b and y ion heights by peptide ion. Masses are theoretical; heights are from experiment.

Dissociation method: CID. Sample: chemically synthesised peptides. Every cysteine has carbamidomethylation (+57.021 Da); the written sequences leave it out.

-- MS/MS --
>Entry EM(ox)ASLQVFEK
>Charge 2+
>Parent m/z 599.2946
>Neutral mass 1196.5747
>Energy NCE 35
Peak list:
• 276.155, 16 y2
• 277.085, 9 b2
• 348.122, 2 b3
• 382.221, 1 y6^2
• 423.224, 71 y3
• 435.154, 2 b4
• 461.256, 3 y8^2
• 522.292, 56 y4
• 534.773, 2 y9^2
• 548.238, 2 b5
• 650.351, 100 y5
• 676.297, 3 b6
• 763.435, 53 y6
• 775.365, 5 b7
• 850.467, 45 y7
• 921.504, 42 y8
• 922.434, 23 b8
• 1051.476, 4 b9
• 1068.539, 1 y9

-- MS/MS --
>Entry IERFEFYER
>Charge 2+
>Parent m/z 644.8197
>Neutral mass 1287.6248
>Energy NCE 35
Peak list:
• 243.134, 8 b2
• 304.162, 7 y2
• 338.177, 1 b5^2
• 372.172, 2 y5^2
• 399.235, 34 b3
• 411.711, 1 b6^2
• 445.706, 1 y6^2
• 467.225, 16 y3
• 493.243, 2 b7^2
• 546.303, 11 b4
• 557.764, 1 b8^2
• 588.278, 16 y8^2
• 614.293, 100 y4
• 675.346, 71 b5
• 743.336, 39 y5
• 822.414, 36 b6
• 890.404, 93 y6
• 985.478, 43 b7
• 1046.505, 1 y7
• 1114.520, 98 b8
• 1175.548, 1 y8

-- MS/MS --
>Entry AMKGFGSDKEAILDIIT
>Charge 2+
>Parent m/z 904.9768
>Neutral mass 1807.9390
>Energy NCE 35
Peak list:
• 331.180, 1 b3
• 346.234, 1 y3
• 388.201, 1 b4
• 461.261, 1 y4
• 508.305, 1 y9^2
• 526.247, 1 b10^2
• 535.270, 3 b5
• 561.766, 1 b11^2
• 574.345, 1 y5
• 592.291, 2 b6
• 609.335, 1 y11^2
• 618.308, 3 b12^2
• 674.850, 10 b13^2
• 679.323, 2 b7
• 711.380, 1 y13^2
• 732.364, 21 b14^2
• 758.466, 1 y7
• 788.906, 52 b15^2
• 794.350, 5 b8
• 803.938, 2 y15^2
• 845.448, 100 b16^2
• 869.458, 1 y16^2
• 887.508, 2 y8
• 922.445, 2 b9
• 1015.603, 3 y9
• 1051.488, 2 b10
• 1122.525, 5 b11
• 1130.630, 1 y10
• 1217.662, 1 y11
• 1235.609, 13 b12
• 1274.684, 1 y12
• 1348.693, 7 b13
• 1421.752, 1 y13
• 1463.720, 3 b14
• 1478.774, 2 y14
• 1576.804, 1 b15
• 1606.869, 1 y15
• 1689.888, 1 b16

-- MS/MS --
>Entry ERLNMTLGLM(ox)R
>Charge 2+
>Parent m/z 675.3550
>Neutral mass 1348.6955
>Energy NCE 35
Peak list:
• 286.151, 5 b2
• 303.176, 3 y5^2
• 322.154, 1 y2
• 353.699, 1 y6^2
• 373.187, 2 b6^2
• 399.235, 3 b3
• 419.220, 1 y7^2
• 429.729, 4 b7^2
• 435.238, 3 y3
• 458.239, 1 b8^2
• 476.241, 3 y8^2
• 492.260, 11 y4
• 513.278, 5 b4
• 532.783, 4 y9^2
• 588.299, 5 b10^2
• 605.344, 9 y5
• 610.834, 100 y10^2
• 706.392, 8 y6
• 745.366, 5 b6
• 837.432, 6 y7
• 858.450, 11 b7
• 915.472, 6 b8
• 951.475, 5 y8
• 1028.556, 12 b9
• 1064.559, 11 y9
• 1175.591, 15 b10
• 1220.660, 14 y10

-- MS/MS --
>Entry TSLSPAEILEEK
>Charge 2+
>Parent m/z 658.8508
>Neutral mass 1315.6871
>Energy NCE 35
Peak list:
• 189.087, 2 b2
• 276.155, 3 y2
• 302.171, 3 b3
• 389.203, 24 b4
• 405.198, 7 y3
• 416.227, 1 y7^2
• 464.753, 15 y8^2
• 486.256, 1 b5
• 508.269, 7 y9^2
• 518.282, 7 y4
• 557.293, 2 b6
• 564.811, 19 y10^2
• 608.327, 2 y11^2
• 631.366, 10 y5
• 686.336, 3 b7
• 760.409, 3 y6
• 799.420, 4 b8
• 831.446, 3 y7
• 912.504, 4 b9
• 928.499, 100 y8
• 1015.531, 48 y9
• 1041.546, 3 b10
• 1128.615, 16 y10
• 1170.589, 2 b11
• 1215.647, 1 y11

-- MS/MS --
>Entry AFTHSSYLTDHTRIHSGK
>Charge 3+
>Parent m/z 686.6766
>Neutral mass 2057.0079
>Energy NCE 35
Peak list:
• 204.134, 2 y2
• 219.113, 2 b2
• 229.113, 1 b4^2
• 271.158, 3 y5^2
• 291.166, 10 y3
• 316.145, 2 b6^2
• 320.160, 5 b3
• 349.209, 4 y6^2
• 397.677, 2 b7^2
• 399.733, 3 y7^2
• 428.225, 8 y4
• 454.219, 3 b8^2
• 457.219, 11 b4
• 468.262, 55 y8^2
• 504.743, 5 b9^2
• 525.776, 8 y9^2
• 541.309, 12 y5
• 544.251, 16 b5
• 562.256, 7 b10^2
• 576.299, 11 y10^2
• 631.283, 20 b6
• 632.841, 33 y11^2
• 697.410, 7 y6
• 714.373, 10 y12^2
• 757.889, 39 y13^2
• 759.360, 11 b13^2
• 794.347, 8 b7
• 798.458, 9 y7
• 801.405, 100 y14^2
• 815.902, 18 b14^2
• 869.935, 67 y15^2
• 884.432, 34 b15^2
• 907.431, 9 b8
• 920.458, 59 y16^2
• 927.948, 6 b16^2
• 935.517, 10 y8
• 956.458, 20 b17^2
• 993.993, 3 y17^2
• 1008.479, 2 b9
• 1050.544, 2 y9
• 1123.505, 22 b10
• 1151.592, 2 y10
• 1260.564, 1 b11
• 1264.676, 1 y11
• 1361.612, 1 b12
• 1630.797, 1 b14

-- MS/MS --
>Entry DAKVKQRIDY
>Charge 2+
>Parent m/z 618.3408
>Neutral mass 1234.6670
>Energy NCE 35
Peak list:
• 182.081, 1 y1
• 187.071, 1 b2
• 297.108, 8 y2
• 315.166, 6 b3
• 347.680, 1 y5^2
• 410.192, 1 y3
• 411.727, 1 y6^2
• 414.235, 36 b4
• 470.290, 24 b8^2
• 525.309, 28 y8^2
• 527.804, 100 b9^2
• 542.330, 3 b5
• 560.827, 90 y9^2
• 566.293, 11 y4
• 670.388, 1 b6
• 694.352, 25 y5
• 822.447, 57 y6
• 826.489, 2 b7
• 921.515, 36 y7
• 939.573, 1 b8
• 1049.610, 1 y8
• 1054.600, 3 b9
• 1120.647, 1 y9

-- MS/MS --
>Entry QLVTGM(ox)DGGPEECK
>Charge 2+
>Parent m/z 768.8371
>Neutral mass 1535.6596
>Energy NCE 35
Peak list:
• 242.150, 5 b2
• 307.143, 28 y2
• 341.218, 14 b3
• 436.186, 19 y3
• 442.266, 3 b4
• 446.179, 1 y8^2
• 499.287, 4 b5
• 519.697, 4 y9^2
• 548.208, 6 y10^2
• 565.229, 3 y4
• 598.732, 100 y11^2
• 646.323, 5 b6
• 648.266, 38 y12^2
• 662.281, 30 y5
• 704.808, 9 y13^2
• 719.303, 24 y6
• 761.350, 36 b7
• 776.324, 42 y7
• 818.371, 4 b8
• 875.393, 5 b9
• 891.351, 49 y8
• 1038.387, 14 y9
• 1095.408, 54 y10
• 1101.488, 8 b11
• 1196.456, 68 y11
• 1230.531, 15 b12
• 1295.524, 26 y12
• 1390.561, 5 b13
• 1408.608, 1 y13

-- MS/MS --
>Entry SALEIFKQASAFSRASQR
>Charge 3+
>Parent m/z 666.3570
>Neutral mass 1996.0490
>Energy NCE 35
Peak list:
• 231.127, 1 y4^2
• 272.160, 8 b3
• 303.178, 1 y2
• 309.178, 1 y5^2
• 352.694, 2 y6^2
• 390.210, 1 y3
• 395.229, 1 b7^2
• 401.203, 11 b4
• 426.228, 4 y7^2
• 459.258, 1 b8^2
• 461.247, 2 y4
• 461.746, 8 y8^2
• 505.262, 7 y9^2
• 514.287, 6 b5
• 538.293, 4 b10^2
• 540.781, 18 y10^2
• 573.811, 5 b11^2
• 604.810, 63 y11^2
• 617.348, 4 y5
• 647.346, 6 b12^2
• 661.356, 1 b6
• 668.858, 3 y12^2
• 704.380, 2 y6
• 742.392, 92 y13^2
• 789.451, 4 b7
• 798.934, 65 y14^2
• 804.431, 2 b15^2
• 847.947, 3 b16^2
• 851.448, 1 y7
• 863.455, 100 y15^2
• 911.976, 7 b17^2
• 917.509, 3 b8
• 919.997, 37 y16^2
• 922.485, 2 y8
• 955.516, 3 y17^2
• 988.546, 1 b9
• 1009.517, 1 y9
• 1075.578, 1 b10
• 1080.554, 1 y10
• 1146.615, 1 b11

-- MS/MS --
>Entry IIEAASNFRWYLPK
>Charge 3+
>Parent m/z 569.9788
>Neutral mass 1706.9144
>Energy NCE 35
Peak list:
• 227.175, 6 b2
• 244.166, 1 y2
• 353.700, 1 y5^2
• 356.218, 1 b3
• 357.250, 1 y3
• 427.255, 1 b4
• 498.292, 1 b5
• 505.285, 1 y7^2
• 520.313, 1 y4
• 562.306, 2 y8^2
• 585.324, 1 b6
• 594.812, 1 b10^2
• 605.822, 3 y9^2
• 641.341, 5 y10^2
• 676.859, 12 y11^2
• 699.367, 1 b7
• 706.392, 1 y5
• 732.885, 3 b12^2
• 741.380, 100 y12^2
• 781.412, 1 b13^2
• 797.922, 7 y13^2
• 846.436, 1 b8
• 862.493, 1 y6
• 1009.562, 1 y7
• 1123.605, 1 y8
• 1188.616, 1 b10
• 1351.679, 1 b11
• 1352.711, 1 y11
• 1464.763, 1 b12